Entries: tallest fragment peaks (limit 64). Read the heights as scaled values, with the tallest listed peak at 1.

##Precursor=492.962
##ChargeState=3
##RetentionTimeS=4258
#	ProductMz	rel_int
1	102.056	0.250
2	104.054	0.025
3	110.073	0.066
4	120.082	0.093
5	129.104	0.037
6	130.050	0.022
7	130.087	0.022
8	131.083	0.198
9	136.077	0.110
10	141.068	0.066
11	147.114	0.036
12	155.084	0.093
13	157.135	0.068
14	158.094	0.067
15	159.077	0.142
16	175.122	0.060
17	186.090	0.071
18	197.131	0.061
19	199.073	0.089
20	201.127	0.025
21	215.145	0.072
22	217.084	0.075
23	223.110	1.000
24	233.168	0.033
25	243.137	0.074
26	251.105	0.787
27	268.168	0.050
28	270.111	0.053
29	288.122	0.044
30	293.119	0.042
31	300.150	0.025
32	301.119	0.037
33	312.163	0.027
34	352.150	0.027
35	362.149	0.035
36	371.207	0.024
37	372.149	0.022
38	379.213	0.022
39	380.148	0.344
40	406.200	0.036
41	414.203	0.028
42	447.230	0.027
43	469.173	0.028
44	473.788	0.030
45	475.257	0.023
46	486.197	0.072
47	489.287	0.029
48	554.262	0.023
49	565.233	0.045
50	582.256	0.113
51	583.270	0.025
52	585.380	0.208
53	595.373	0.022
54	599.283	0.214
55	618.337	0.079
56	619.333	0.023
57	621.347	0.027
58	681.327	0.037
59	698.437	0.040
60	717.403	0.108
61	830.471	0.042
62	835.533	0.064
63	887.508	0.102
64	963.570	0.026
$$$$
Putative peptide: SAELIQHIPLSLR
Probability correct: 55%
Runners-up: none of these (prob. 45%)
Precursor neutral mass: 1475.864 Da
Fragment annotation:
175.122	y_1
585.380	y_5
835.533	y_7
963.570	y_8
595.373	y_10++
159.077	b_2
288.122	b_3
158.094	y_1-NH3
473.788	y_8-NH3++
141.068	b_2-H2O
270.111	b_3-H2O
131.083	a_2
102.056	E immonium
110.073	H immonium

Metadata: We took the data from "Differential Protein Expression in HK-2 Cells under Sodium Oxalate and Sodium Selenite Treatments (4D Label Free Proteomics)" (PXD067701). This one is from Homo sapiens. Sample conditions: strain: HK-2; material: cells. Digestion protease: trypsin. MS2 spectra: HCD, acquired on Q Exactive.